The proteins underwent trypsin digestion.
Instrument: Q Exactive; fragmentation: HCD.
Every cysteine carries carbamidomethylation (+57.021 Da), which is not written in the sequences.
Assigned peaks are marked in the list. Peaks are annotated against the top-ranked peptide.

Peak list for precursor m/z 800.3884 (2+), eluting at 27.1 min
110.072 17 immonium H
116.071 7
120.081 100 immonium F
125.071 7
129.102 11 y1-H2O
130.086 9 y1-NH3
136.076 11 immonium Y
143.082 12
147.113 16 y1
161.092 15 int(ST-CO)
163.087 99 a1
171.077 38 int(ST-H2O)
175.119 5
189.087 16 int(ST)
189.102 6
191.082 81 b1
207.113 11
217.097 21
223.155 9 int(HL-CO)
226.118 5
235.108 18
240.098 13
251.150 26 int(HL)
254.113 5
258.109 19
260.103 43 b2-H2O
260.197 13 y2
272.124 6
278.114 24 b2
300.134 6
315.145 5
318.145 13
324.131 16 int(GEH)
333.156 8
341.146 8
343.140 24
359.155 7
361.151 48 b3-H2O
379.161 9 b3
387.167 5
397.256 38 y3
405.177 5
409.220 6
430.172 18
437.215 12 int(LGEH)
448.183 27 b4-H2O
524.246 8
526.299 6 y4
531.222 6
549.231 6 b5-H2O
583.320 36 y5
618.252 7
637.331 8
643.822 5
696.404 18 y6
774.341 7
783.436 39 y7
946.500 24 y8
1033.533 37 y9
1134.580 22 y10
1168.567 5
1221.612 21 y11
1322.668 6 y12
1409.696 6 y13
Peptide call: [Carbamyl]-FSTSTSYSLGEHLK (very likely)
Modifications: carbamylation on the N-terminus
Elemental formula: C70H106N18O25
Cleavages seen: 13 of 13
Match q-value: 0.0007
Neutral mass: 1598.762 Da
Order not shown by the fragments: none